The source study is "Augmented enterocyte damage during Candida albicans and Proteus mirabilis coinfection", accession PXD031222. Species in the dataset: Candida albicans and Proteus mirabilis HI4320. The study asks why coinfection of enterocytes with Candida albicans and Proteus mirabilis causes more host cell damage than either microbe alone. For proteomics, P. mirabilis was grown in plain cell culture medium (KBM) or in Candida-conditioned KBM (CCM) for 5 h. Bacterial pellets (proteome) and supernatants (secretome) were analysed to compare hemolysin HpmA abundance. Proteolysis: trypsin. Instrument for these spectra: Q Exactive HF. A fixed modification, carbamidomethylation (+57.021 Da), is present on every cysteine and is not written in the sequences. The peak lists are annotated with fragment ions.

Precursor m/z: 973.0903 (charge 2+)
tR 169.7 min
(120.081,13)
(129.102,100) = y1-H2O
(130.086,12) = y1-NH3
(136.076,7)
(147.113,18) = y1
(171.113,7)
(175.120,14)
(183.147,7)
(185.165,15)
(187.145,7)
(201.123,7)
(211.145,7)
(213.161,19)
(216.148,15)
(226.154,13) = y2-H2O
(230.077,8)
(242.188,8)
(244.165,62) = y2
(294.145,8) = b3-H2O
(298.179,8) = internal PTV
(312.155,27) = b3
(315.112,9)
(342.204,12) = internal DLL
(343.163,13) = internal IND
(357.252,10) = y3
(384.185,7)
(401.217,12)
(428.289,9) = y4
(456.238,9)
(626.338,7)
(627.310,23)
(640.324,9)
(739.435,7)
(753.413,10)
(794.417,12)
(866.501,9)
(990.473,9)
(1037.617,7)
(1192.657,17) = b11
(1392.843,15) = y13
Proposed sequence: (pyro)-QVTLKPTVINDLLVALPK (0.90)
Molecular formula: C91H157N21O25
Matched intensity: 55%
Cleavages seen: 7 of 17
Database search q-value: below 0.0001
Protein match: Exported protein (PMI3391, B4F292)
Location: 165-182
Organism: Proteus mirabilis
Precursor neutral mass: 1944.166 Da